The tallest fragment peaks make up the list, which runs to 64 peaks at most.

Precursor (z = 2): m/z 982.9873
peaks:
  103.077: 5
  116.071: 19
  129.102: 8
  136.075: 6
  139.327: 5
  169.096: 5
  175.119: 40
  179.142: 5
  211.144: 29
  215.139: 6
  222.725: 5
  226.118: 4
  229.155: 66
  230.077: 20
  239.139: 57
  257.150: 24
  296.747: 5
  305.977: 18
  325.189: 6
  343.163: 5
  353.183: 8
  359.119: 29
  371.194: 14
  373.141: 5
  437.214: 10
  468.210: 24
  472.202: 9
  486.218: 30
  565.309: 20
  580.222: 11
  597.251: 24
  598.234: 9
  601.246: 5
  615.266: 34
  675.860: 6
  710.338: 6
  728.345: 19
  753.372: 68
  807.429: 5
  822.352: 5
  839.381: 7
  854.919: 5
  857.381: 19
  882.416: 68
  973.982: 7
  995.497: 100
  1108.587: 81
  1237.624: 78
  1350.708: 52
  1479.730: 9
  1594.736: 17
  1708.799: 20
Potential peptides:
1. (+42.01)-TLNDELEIIEGMKFDR [80%]
2. none of these [20%]
Annotation:
ion	m/z
a1+	116.07
y1+	175.12
a2+	229.16
ND internal	230.08
b2-H2O+	239.14
b2+	257.15
LND internal	343.16
b3-H2O+	353.18
NDE internal	359.12
b3+	371.19
y3+	437.21
b4-H2O+	468.21
LNDE internal	472.20
b4+	486.22
y4+	565.31
b5-H2O+	597.25
b5-NH3+	598.23
b5+	615.27
y11++	675.86
b6-H2O+	710.34
b6+	728.35
y6+	753.37
b7-H2O+	839.38
y14++	854.92
b7+	857.38
y7+	882.42
p-H2O++	973.98
y8+	995.50
y9+	1108.59
y10+	1237.62
y11+	1350.71
y12+	1479.73
y14+	1708.80

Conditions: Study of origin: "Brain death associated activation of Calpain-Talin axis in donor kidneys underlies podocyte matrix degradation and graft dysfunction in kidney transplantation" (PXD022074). Sample organism: Homo sapiens. The enzyme used for digestion was trypsin. Recorded on Q Exactive HF.